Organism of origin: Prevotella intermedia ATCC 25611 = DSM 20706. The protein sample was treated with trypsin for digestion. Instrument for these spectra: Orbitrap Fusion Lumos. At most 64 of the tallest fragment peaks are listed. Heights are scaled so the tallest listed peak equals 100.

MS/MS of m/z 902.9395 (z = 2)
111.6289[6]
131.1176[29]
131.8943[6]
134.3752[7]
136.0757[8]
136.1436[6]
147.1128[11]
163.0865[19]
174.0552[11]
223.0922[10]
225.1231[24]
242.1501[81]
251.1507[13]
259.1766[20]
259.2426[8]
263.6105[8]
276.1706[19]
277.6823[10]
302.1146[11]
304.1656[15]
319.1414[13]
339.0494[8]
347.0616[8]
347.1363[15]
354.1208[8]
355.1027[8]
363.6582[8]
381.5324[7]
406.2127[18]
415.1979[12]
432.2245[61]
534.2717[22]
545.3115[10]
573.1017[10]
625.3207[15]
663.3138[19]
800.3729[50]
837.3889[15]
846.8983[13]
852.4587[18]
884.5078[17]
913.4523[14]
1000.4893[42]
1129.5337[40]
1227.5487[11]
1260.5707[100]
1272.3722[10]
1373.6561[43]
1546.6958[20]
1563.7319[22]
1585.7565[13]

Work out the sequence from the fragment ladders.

Precursor m/z 902.9395, charge 2+, neutral mass 1803.864 Da.

Starting from water plus a proton (19.018), the y series reads from the C-terminus:
y1 147.1128: +128.0950 = K
y3 406.2127: +259.0999 = a gap that may be C(+57.02) + V, or M + Q (this step gives no order)
y4 534.2717: +128.0590 = Q
y5 663.3138: +129.0421 = E
y6 800.3729: +137.0591 = H
y7 913.4523: +113.0794 = L/I
y8 1000.4893: +87.0370 = S
y9 1129.5337: +129.0444 = E
y10 1260.5707: +131.0370 = M
y11 1373.6561: +113.0854 = L/I
y12 1563.7319: +190.0758 = W(+3.99)
Delta (MH+ - last y): 241.14 = a gap that may be L/I + Q (this step gives no order)

b ladder, starting at 1.007 for a proton, read from the N-terminus:
b2 242.1501: +241.1428 = a gap that may be L/I + Q (this step gives no order)
b3 432.2245: +190.0744 = W(+3.99)
b4 545.3115: +113.0870 = L/I

Sequence with mass gaps: [241.1428]W[Trp->Kynurenin]LMESLHEQ[259.0999]K. L is written for L/I.

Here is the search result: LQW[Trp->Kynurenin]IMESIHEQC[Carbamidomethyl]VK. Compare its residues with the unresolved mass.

Gap 241.1428 -> LQ (241.143)
Gap 259.0999 -> C[Carbamidomethyl]V (259.099)
The peptide's calculated mass is 1803.865 Da.

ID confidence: highly likely
Explained peaks: 1260.5707 y(10)+ | 242.1501 b(2)+ | 432.2245 b(3)+ | 800.3729 y(6)+ | 1373.6561 y(11)+ | 1000.4893 y(8)+ | 1129.5337 y(9)+ | 225.1231 b(2)-NH3+ | 1563.7319 y(12)+ | 534.2717 y(4)+ | 1546.6958 y(12)-NH3+ | 663.3138 y(5)+ | 276.1706 W[Trp->Kynurenin]I-CO internal | 406.2127 y(3)+ | 304.1656 W[Trp->Kynurenin]I internal | 837.3889 y(13)-H2O++ | 913.4523 y(7)+ | 319.1414 QW[Trp->Kynurenin] internal | 251.1507 IH internal | 415.1979 b(3)-NH3+ | 147.1128 y(1)+ | 545.3115 b(4)+